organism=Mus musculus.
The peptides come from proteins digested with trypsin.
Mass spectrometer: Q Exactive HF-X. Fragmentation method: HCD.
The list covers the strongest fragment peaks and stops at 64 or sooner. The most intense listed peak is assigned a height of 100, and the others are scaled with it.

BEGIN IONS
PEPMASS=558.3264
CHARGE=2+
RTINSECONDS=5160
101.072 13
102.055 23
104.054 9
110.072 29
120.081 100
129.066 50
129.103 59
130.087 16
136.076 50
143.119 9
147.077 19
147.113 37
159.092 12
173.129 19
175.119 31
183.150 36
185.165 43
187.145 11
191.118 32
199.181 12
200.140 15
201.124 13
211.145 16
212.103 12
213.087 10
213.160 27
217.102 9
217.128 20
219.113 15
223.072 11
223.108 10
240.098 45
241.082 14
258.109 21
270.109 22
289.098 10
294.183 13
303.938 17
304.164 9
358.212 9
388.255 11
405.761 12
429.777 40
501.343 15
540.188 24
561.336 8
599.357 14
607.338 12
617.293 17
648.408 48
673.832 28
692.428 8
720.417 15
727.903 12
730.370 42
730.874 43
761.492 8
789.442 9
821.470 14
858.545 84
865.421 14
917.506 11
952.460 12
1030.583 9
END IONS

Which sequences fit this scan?
EQPIFLQLK
Est. probability: 99%

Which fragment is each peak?
101.072 [Q immonium], 102.055 [a1], 120.081 [F immonium], 129.103 [y1-H2O], 130.087 [y1-NH3], 147.113 [y1], 240.098 [b2-H2O], 241.082 [b2-NH3], 258.109 [b2], 358.212 [internal PIF], 388.255 [y3], 429.777 [y7^2], 501.343 [y4], 599.357 [internal PIFLQ], 648.408 [y5], 761.492 [y6], 858.545 [y7]

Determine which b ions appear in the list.
b2.

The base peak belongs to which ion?
That peak, m/z 120.081, is F immonium: the immonium ion of phenylalanine.

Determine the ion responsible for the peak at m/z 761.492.
m/z 761.492 corresponds to y6, i.e. the last 6 residues (IFLQLK), charge 1+.

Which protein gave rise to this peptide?
CMP-N-acetylneuraminate-beta-galactosamide-alpha-2,3-sialyltransferase 4 (St3gal4, Q91Y74), residues 65 to 73.